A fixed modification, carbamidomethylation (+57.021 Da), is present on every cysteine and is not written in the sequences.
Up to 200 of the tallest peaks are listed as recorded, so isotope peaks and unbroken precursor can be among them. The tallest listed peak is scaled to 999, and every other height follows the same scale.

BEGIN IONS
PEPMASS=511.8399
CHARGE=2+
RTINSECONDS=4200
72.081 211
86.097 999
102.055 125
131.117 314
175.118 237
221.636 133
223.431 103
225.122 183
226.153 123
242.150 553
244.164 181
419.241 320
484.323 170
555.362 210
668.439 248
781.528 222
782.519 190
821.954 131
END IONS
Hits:
#1 LQILAPVIR [99%]
Elemental formula: C48H87N13O11; Calculated mass: 1021.6648 Da; Taxon: Streptococcus pneumoniae; Neutral mass: 1021.665 Da
Fragment assignments: Imm-V at 72.081; Imm-L/I at 86.097; y1 at 175.118; b2-NH3 at 225.122; b2 at 242.150; y4 at 484.323; y5 at 555.362; y6 at 668.439; y7 at 781.528

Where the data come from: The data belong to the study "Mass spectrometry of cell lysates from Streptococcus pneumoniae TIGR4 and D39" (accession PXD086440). The study covers Streptococcus pneumoniae TIGR4 and Streptococcus pneumoniae D39. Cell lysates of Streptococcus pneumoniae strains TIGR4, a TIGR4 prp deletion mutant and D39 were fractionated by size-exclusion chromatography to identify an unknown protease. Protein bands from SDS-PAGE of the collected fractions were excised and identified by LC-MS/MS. Protease for the digest: trypsin. Spectrometer: Q Exactive HF.